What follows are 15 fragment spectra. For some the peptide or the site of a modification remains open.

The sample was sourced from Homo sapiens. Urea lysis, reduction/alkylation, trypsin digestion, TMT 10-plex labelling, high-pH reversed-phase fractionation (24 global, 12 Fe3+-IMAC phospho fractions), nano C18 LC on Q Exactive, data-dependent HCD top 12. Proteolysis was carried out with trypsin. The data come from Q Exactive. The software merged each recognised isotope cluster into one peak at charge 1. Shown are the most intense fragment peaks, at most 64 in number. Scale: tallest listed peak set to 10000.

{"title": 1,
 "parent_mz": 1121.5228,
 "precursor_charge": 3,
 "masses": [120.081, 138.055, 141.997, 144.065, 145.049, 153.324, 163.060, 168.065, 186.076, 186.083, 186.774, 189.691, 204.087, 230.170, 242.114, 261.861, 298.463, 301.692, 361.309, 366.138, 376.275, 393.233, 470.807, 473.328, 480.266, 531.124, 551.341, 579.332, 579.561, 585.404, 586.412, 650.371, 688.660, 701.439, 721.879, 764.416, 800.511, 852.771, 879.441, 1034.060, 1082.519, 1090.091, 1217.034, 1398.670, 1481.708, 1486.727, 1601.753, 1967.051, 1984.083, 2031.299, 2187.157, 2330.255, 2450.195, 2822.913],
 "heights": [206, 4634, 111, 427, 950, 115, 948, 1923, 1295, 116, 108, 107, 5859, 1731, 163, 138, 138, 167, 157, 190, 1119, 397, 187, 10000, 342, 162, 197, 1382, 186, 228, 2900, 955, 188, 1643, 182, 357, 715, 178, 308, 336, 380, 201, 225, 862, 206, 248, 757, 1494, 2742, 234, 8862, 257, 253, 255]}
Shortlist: {"(tmt)-YSVAN(HexNAc2Hex6)DTGFVDIPK(tmt)": "90%"}
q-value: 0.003
Peak annotations: 120.081 -> imm. F; 138.055 -> ox HexNAc fragment; 144.065 -> ox HexNAc fragment; 168.065 -> ox HexNAc-2H2O; 186.076 -> ox HexNAc-H2O; 204.087 -> ox HexNAc; 230.170 -> tag ion; 366.138 -> ox HexHexNAc; 376.275 -> y1; 393.233 -> b1; 473.328 -> y2; 480.266 -> b2; 551.341 -> a3; 579.332 -> b3; 586.412 -> y3; 650.371 -> b4; 701.439 -> y4; 764.416 -> b5; 800.511 -> y5; 879.441 -> b6; 1398.670 -> b11; 1984.083 -> Y0; 2187.157 -> Y1

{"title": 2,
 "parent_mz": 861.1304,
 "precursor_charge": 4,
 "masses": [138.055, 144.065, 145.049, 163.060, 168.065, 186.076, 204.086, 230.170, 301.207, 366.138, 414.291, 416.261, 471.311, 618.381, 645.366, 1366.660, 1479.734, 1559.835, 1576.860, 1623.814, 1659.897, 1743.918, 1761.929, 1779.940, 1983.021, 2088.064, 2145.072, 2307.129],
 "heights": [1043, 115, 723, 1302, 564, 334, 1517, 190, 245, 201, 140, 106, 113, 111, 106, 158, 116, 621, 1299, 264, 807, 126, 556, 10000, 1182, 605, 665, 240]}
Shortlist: {"(tmt)-ALGFEN(HexNAc2Hex9)ATQALGR": "90%"}
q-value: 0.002
Peak annotations: 138.055 -> ox HexNAc fragment; 144.065 -> ox HexNAc fragment; 168.065 -> ox HexNAc-2H2O; 186.076 -> ox HexNAc-H2O; 204.086 -> ox HexNAc; 230.170 -> tag ion; 301.207 -> b1; 366.138 -> ox HexHexNAc; 414.291 -> b2; 416.261 -> y4; 471.311 -> b3; 618.381 -> b4; 645.366 -> y6; 1576.860 -> Y0; 1779.940 -> Y1; 1983.021 -> Y2; 2145.072 -> Y3; 2307.129 -> Y4

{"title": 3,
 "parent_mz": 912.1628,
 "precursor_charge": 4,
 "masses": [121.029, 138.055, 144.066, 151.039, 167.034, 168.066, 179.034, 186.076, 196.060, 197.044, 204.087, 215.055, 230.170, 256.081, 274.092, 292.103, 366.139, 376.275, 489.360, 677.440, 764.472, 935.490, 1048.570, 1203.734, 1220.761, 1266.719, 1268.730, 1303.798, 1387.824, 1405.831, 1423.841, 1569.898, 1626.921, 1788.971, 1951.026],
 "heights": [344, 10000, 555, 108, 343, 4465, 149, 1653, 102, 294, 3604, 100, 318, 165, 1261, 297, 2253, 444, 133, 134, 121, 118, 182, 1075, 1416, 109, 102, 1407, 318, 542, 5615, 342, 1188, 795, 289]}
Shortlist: {"(tmt)-LN(HexNAc5Hex6Fuc1NeuAc1)SSTIK(tmt)": "90%"}
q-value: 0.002
Peak annotations: 138.055 -> ox HexNAc fragment; 144.066 -> ox HexNAc fragment; 168.066 -> ox HexNAc-2H2O; 186.076 -> ox HexNAc-H2O; 204.087 -> ox HexNAc; 230.170 -> tag ion; 274.092 -> ox NeuAc-H2O; 292.103 -> ox NeuAc; 366.139 -> ox HexHexNAc; 376.275 -> y1; 489.360 -> y2; 677.440 -> y4; 764.472 -> y5; 1220.761 -> Y0; 1423.841 -> Y1; 1569.898 -> Y1+Fuc; 1626.921 -> Y2; 1788.971 -> Y3; 1951.026 -> Y4

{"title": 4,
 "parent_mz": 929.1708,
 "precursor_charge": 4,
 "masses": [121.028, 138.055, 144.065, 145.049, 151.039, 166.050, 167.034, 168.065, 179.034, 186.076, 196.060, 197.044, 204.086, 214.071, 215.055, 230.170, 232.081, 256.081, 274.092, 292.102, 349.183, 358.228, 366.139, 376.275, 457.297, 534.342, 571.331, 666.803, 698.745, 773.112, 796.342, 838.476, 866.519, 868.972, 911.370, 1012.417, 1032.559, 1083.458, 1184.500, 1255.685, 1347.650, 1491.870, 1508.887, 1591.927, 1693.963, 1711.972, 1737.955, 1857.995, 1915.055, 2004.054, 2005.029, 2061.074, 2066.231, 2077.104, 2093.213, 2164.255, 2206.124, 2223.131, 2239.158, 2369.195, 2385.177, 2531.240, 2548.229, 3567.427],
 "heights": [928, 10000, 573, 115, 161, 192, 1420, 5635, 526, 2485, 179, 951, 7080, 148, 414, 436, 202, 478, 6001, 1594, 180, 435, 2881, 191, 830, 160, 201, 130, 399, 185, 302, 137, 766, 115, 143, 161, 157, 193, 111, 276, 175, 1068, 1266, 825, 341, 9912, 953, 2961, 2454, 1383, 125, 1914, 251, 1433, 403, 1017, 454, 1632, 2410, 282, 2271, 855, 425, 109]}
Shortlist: {"(tmt)-QVPGLHN(HexNAc4Hex5NeuAc2)GTK(tmt)": "90%"}
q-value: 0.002
Peak annotations: 138.055 -> ox HexNAc fragment; 144.065 -> ox HexNAc fragment; 168.065 -> ox HexNAc-2H2O; 186.076 -> ox HexNAc-H2O; 204.086 -> ox HexNAc; 230.170 -> tag ion; 274.092 -> ox NeuAc-H2O; 292.102 -> ox NeuAc; 358.228 -> b1; 366.139 -> ox HexHexNAc; 376.275 -> y1; 457.297 -> b2; 534.342 -> y3; 571.331 -> Y1+++; 1508.887 -> Y0; 1711.972 -> Y1; 1915.055 -> Y2; 2077.104 -> Y3; 2239.158 -> Y4

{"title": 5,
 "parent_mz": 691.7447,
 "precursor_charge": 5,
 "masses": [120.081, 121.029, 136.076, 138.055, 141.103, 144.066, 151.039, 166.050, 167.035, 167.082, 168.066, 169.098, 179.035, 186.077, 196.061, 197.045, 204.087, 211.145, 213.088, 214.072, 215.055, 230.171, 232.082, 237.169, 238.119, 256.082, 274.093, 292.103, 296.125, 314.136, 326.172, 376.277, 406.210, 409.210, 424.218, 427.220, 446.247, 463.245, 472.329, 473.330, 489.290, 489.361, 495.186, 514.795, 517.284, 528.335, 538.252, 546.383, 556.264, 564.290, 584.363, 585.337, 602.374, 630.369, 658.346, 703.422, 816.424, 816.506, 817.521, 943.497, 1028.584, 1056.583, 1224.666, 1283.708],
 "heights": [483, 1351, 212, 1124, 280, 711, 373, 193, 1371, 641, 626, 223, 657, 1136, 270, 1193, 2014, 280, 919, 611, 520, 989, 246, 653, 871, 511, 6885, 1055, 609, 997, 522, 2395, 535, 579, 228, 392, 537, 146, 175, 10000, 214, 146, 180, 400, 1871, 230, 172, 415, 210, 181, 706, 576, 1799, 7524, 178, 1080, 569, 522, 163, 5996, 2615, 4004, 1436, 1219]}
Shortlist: no reliable match

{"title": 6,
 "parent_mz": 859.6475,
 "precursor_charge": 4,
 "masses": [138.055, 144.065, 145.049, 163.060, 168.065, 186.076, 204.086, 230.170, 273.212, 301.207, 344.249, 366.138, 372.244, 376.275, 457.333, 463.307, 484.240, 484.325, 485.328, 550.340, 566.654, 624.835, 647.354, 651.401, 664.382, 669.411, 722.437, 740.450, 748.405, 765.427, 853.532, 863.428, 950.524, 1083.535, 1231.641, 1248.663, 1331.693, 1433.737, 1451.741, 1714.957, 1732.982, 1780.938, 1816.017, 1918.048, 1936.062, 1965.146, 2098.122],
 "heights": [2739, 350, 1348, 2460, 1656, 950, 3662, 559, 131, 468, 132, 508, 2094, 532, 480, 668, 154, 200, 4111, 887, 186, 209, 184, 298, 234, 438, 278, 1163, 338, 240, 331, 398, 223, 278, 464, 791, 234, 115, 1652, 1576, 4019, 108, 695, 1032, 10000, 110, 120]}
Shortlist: {"(tmt)-AAIPSALDTN(HexNAc2Hex8)SSK(tmt)": "90%"}
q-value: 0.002
Peak annotations: 138.055 -> ox HexNAc fragment; 144.065 -> ox HexNAc fragment; 168.065 -> ox HexNAc-2H2O; 186.076 -> ox HexNAc-H2O; 204.086 -> ox HexNAc; 230.170 -> tag ion; 273.212 -> a1; 301.207 -> b1; 344.249 -> a2; 366.138 -> ox HexHexNAc; 372.244 -> b2; 376.275 -> y1; 457.333 -> a3; 463.307 -> y2; 484.240 -> internal PSALD; 485.328 -> b3; 550.340 -> y3; 624.835 -> y10++; 647.354 -> y4-NH3; 651.401 -> b5-H2O; 664.382 -> y4; 669.411 -> b5; 722.437 -> b6-H2O; 740.450 -> b6; 748.405 -> y5-NH3; 765.427 -> y5; 853.532 -> b7; 863.428 -> y6-NH3; 1231.641 -> y10-NH3; 1248.663 -> y10; 1732.982 -> Y0; 1936.062 -> Y1

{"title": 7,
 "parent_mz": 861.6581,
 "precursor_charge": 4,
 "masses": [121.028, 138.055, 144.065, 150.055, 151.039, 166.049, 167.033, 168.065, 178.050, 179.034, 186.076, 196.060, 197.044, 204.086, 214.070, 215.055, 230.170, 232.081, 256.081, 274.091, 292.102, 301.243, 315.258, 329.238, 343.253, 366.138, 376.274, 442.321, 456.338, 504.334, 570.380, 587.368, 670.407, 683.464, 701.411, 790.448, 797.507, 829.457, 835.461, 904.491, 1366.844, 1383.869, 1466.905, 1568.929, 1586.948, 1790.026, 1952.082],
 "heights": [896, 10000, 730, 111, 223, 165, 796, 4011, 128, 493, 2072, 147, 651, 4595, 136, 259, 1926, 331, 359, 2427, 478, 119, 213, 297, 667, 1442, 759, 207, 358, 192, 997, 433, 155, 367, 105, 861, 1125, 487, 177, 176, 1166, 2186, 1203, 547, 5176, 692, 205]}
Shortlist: {"(tmt)-LLNINPNK(tmt), glycosylated (about 2060 Da of glycan, composition uncertain)": "90%"}
Peak annotations: 138.055 -> ox HexNAc fragment; 144.065 -> ox HexNAc fragment; 168.065 -> ox HexNAc-2H2O; 186.076 -> ox HexNAc-H2O; 204.086 -> ox HexNAc; 230.170 -> tag ion; 274.091 -> ox NeuAc-H2O; 292.102 -> ox NeuAc; 315.258 -> a1; 343.253 -> b1; 366.138 -> ox HexHexNAc; 376.274 -> y1; 456.338 -> b2; 570.380 -> b3; 587.368 -> y3; 683.464 -> b4; 701.411 -> y4; 797.507 -> b5; 1383.869 -> Y0; 1586.948 -> Y1; 1790.026 -> Y2; 1952.082 -> Y3

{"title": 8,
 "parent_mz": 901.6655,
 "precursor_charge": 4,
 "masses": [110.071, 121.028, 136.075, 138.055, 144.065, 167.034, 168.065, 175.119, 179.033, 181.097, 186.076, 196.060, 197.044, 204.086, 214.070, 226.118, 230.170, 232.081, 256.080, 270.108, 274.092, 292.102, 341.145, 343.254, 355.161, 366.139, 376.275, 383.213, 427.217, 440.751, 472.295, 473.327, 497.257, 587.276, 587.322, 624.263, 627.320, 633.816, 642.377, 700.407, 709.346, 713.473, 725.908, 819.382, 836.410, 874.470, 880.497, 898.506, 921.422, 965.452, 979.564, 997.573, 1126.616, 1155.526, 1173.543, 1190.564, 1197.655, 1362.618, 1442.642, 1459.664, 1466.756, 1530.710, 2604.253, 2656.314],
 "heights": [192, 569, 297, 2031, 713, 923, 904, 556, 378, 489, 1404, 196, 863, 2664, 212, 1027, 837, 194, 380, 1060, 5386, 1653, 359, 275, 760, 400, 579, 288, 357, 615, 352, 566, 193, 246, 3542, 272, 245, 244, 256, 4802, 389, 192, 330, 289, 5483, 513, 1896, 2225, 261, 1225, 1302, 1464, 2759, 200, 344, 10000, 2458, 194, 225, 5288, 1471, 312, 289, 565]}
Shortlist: {"(tmt)-LEDLPT(O-HexNAc1Hex1NeuAc2)VEAPGDPQEPQNNAHR": "90%"}
Peak annotations: 110.071 -> imm. H; 138.055 -> ox HexNAc fragment; 144.065 -> ox HexNAc fragment; 168.065 -> ox HexNAc-2H2O; 175.119 -> y1; 186.076 -> ox HexNAc-H2O; 204.086 -> ox HexNAc; 226.118 -> internal PQ; 230.170 -> tag ion; 270.108 -> internal PGD; 274.092 -> ox NeuAc-H2O; 292.102 -> ox NeuAc; 341.145 -> internal DPQ; 343.254 -> b1; 355.161 -> internal PQE; 366.139 -> ox HexHexNAc; 383.213 -> y3; 427.217 -> internal DLPT; 472.295 -> b2; 497.257 -> y4; 587.276 -> y10-NH3++; 587.322 -> b3; 624.263 -> internal PGDPQE; 700.407 -> b4; 819.382 -> y7-NH3; 836.410 -> y7; 880.497 -> b6-H2O; 898.506 -> b6; 921.422 -> y17-H2O++; 965.452 -> y8; 979.564 -> b7-H2O; 997.573 -> b7; 1126.616 -> b8; 1173.543 -> y10-NH3; 1190.564 -> y10; 1197.655 -> b9; 1362.618 -> y12; 1442.642 -> y13-NH3; 1459.664 -> y13; 1466.756 -> b12; 1530.710 -> y14; 2656.314 -> Y0

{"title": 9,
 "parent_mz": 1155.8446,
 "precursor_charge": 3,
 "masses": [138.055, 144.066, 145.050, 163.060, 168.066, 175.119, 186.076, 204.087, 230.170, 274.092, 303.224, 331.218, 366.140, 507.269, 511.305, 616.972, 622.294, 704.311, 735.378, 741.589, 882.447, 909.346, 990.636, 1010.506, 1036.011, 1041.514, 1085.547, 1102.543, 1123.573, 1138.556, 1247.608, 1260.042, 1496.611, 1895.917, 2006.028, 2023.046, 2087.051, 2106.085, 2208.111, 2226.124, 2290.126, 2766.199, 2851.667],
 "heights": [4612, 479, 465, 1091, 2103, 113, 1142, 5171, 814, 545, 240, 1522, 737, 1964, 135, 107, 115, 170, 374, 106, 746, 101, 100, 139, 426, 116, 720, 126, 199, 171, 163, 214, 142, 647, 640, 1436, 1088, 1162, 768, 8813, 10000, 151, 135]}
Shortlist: {"(tmt)-TPM(ox)TN(HexNAc2Hex6)SSIQFLDNAFR": "90%"}
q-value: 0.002
Peak annotations: 138.055 -> ox HexNAc fragment; 144.066 -> ox HexNAc fragment; 168.066 -> ox HexNAc-2H2O; 175.119 -> y1; 186.076 -> ox HexNAc-H2O; 204.087 -> ox HexNAc; 230.170 -> tag ion; 303.224 -> a1; 331.218 -> b1; 366.140 -> ox HexHexNAc; 507.269 -> y4; 511.305 -> b3-CH4SO; 622.294 -> y5; 735.378 -> y6; 882.447 -> y7; 1010.506 -> y8; 1895.917 -> b15-NH3; 2087.051 -> Y0; 2290.126 -> Y1

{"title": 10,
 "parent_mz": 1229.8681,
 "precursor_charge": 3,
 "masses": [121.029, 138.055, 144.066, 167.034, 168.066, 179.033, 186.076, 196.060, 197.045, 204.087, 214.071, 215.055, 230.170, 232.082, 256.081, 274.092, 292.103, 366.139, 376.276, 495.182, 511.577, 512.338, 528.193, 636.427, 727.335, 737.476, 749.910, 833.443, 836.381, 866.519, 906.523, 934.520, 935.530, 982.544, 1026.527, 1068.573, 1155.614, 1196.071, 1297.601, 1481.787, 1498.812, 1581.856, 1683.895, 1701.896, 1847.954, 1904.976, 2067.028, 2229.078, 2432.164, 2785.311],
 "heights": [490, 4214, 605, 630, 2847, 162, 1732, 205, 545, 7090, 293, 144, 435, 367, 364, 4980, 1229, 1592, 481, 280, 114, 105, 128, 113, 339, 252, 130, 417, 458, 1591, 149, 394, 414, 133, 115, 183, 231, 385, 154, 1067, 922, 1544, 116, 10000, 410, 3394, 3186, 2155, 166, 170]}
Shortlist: {"(tmt)-N(HexNAc4Hex4Fuc1NeuAc2)SSDETFLK(tmt)": "90%"}
Peak annotations: 138.055 -> ox HexNAc fragment; 144.066 -> ox HexNAc fragment; 168.066 -> ox HexNAc-2H2O; 186.076 -> ox HexNAc-H2O; 204.087 -> ox HexNAc; 230.170 -> tag ion; 274.092 -> ox NeuAc-H2O; 292.103 -> ox NeuAc; 366.139 -> ox HexHexNAc; 376.276 -> y1; 528.193 -> ox Hex2HexNAc; 636.427 -> y3; 737.476 -> y4; 749.910 -> Y0++; 866.519 -> y5; 1068.573 -> y7; 1155.614 -> y8; 1196.071 -> Y5++; 1498.812 -> Y0; 1701.896 -> Y1; 1847.954 -> Y1+Fuc; 1904.976 -> Y2; 2067.028 -> Y3; 2229.078 -> Y4

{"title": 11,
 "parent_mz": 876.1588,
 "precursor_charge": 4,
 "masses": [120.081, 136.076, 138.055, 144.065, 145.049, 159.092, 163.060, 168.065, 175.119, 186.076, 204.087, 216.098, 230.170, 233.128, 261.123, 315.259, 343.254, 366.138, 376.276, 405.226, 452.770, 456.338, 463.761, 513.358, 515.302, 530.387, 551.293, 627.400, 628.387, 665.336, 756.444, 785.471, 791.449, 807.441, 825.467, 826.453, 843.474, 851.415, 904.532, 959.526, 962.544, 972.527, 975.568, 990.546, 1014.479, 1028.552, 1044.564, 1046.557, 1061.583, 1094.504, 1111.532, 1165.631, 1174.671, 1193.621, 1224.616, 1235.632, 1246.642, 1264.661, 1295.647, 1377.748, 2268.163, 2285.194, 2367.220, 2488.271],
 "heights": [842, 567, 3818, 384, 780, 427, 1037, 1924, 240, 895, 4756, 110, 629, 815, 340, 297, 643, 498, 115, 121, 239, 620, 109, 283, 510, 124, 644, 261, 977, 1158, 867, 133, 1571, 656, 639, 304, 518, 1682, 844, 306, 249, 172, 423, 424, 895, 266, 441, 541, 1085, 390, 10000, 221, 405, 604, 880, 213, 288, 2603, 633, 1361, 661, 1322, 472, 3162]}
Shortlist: {"(tmt)-LIGN(HexNAc2Hex5)ESFALPYWNFATGR": "90%"}
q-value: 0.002
Peak annotations: 120.081 -> imm. F; 136.076 -> imm. Y; 138.055 -> ox HexNAc fragment; 144.065 -> ox HexNAc fragment; 159.092 -> imm. W; 168.065 -> ox HexNAc-2H2O; 175.119 -> y1; 186.076 -> ox HexNAc-H2O; 204.087 -> ox HexNAc; 230.170 -> tag ion; 233.128 -> internal PY-CO; 261.123 -> internal PY; 315.259 -> a1; 343.254 -> b1; 366.138 -> ox HexHexNAc; 456.338 -> b2; 513.358 -> b3; 551.293 -> y5; 627.400 -> b4; 665.336 -> y6; 756.444 -> b5; 825.467 -> b6-H2O; 826.453 -> b6-NH3; 843.474 -> b6; 851.415 -> y7; 962.544 -> a7; 972.527 -> b7-H2O; 990.546 -> b7; 1014.479 -> y8; 1044.564 -> b8-NH3; 1061.583 -> b8; 1094.504 -> y9-NH3; 1111.532 -> y9; 1174.671 -> b9; 1224.616 -> y10; 1295.647 -> y11; 2285.194 -> Y0; 2488.271 -> Y1

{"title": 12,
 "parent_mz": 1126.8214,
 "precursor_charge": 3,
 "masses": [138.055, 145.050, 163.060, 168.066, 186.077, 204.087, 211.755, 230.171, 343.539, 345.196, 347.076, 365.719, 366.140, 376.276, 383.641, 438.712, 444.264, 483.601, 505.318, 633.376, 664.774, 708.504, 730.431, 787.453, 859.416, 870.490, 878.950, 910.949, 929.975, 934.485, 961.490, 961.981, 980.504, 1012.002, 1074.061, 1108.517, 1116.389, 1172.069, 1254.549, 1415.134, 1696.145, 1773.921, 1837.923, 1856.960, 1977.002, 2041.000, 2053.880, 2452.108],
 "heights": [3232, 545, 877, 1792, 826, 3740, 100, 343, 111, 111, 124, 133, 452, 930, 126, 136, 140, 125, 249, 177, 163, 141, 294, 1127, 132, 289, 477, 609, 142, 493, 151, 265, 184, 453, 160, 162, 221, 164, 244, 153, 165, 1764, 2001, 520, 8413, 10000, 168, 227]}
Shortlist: {"(tmt)-DVN(HexNAc2Hex7)C(cam)SVM(ox)GPQEK(tmt)": "90%"}
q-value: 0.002
Peak annotations: 138.055 -> ox HexNAc fragment; 168.066 -> ox HexNAc-2H2O; 186.077 -> ox HexNAc-H2O; 204.087 -> ox HexNAc; 230.171 -> tag ion; 345.196 -> b1; 365.719 -> y4++; 366.140 -> ox HexHexNAc; 376.276 -> y1; 444.264 -> b2; 505.318 -> y2; 633.376 -> y3; 730.431 -> y4; 787.453 -> y5; 870.490 -> y6-CH4SO; 934.485 -> y6; 1837.923 -> Y0; 2041.000 -> Y1

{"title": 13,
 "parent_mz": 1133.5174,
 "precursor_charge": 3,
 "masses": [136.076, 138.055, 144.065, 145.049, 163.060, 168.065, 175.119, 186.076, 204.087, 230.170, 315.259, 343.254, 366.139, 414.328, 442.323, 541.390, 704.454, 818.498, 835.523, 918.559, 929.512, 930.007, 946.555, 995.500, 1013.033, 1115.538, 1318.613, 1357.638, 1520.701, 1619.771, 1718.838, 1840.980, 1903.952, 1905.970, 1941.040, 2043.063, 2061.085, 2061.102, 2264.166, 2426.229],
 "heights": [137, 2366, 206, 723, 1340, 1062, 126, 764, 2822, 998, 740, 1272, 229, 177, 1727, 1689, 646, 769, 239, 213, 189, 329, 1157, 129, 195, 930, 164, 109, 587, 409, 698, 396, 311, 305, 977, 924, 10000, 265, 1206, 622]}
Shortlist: {"(tmt)-IVVYNQPYIN(HexNAc2Hex7)YSR": "90%"}
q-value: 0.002
Peak annotations: 136.076 -> imm. Y; 138.055 -> ox HexNAc fragment; 144.065 -> ox HexNAc fragment; 168.065 -> ox HexNAc-2H2O; 175.119 -> y1; 186.076 -> ox HexNAc-H2O; 204.087 -> ox HexNAc; 230.170 -> tag ion; 315.259 -> a1; 343.254 -> b1; 366.139 -> ox HexHexNAc; 414.328 -> a2; 442.323 -> b2; 541.390 -> b3; 704.454 -> b4; 818.498 -> b5; 918.559 -> a6; 946.555 -> b6; 2061.085 -> Y1; 2264.166 -> Y2; 2426.229 -> Y3

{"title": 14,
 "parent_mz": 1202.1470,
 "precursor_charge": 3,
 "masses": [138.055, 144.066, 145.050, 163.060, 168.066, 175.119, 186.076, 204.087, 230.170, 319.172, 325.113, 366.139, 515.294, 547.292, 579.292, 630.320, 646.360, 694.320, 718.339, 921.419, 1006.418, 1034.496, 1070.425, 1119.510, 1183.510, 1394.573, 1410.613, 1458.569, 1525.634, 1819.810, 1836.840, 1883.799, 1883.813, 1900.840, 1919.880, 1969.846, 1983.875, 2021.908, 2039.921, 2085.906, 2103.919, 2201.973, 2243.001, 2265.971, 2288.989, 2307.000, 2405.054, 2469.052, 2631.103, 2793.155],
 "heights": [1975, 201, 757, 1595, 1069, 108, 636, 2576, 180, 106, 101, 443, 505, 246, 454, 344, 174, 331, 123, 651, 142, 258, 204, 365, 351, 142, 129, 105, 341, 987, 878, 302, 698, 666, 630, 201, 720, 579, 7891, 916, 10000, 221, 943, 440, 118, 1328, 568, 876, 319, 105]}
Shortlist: {"(tmt)-N(HexNAc2Hex8)VC(cam)DIC(cam)TDDLM(ox)GSR selected as M+1": "90%"}
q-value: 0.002
Peak annotations: 138.055 -> ox HexNAc fragment; 144.066 -> ox HexNAc fragment; 168.066 -> ox HexNAc-2H2O; 175.119 -> y1; 186.076 -> ox HexNAc-H2O; 204.087 -> ox HexNAc; 230.170 -> tag ion; 319.172 -> y3; 366.139 -> ox HexHexNAc; 515.294 -> y5-CH4SO; 579.292 -> y5; 630.320 -> y6-CH4SO; 694.320 -> y6; 718.339 -> b4; 1070.425 -> y9; 1119.510 -> y10-CH4SO; 1183.510 -> y10; 1394.573 -> y12-CH4SO; 1458.569 -> y12; 1900.840 -> Y0; 2103.919 -> Y1; 2307.000 -> Y2; 2469.052 -> Y3; 2631.103 -> Y4; 2793.155 -> Y5

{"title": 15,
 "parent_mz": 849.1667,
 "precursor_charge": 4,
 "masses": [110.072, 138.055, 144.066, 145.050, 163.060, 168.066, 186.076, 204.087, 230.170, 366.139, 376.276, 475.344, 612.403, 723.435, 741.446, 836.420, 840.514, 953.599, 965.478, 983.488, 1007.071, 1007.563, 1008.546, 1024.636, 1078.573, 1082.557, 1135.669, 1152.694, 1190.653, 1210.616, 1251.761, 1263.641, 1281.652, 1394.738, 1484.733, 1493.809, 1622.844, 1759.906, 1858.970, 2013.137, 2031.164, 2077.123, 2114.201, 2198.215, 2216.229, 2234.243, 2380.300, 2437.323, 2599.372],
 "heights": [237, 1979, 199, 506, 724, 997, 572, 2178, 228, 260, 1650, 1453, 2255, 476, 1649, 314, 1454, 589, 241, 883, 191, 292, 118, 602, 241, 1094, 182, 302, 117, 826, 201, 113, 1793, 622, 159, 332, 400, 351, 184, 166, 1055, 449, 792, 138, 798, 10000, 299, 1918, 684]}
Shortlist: {"(tmt)-TN(HexNAc2Hex5Fuc1)STFVQALVEHVK(tmt)": "90%"}
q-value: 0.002
Peak annotations: 110.072 -> imm. H; 138.055 -> ox HexNAc fragment; 144.066 -> ox HexNAc fragment; 168.066 -> ox HexNAc-2H2O; 186.076 -> ox HexNAc-H2O; 204.087 -> ox HexNAc; 230.170 -> tag ion; 366.139 -> ox HexHexNAc; 376.276 -> y1; 475.344 -> y2; 612.403 -> y3; 723.435 -> y4-H2O; 741.446 -> y4; 840.514 -> y5; 953.599 -> y6; 1024.636 -> y7; 1078.573 -> b8; 1135.669 -> y8-NH3; 1152.694 -> y8; 1190.653 -> Y1+Fuc++; 1251.761 -> y9; 2031.164 -> Y0; 2234.243 -> Y1; 2380.300 -> Y1+Fuc; 2437.323 -> Y2; 2599.372 -> Y3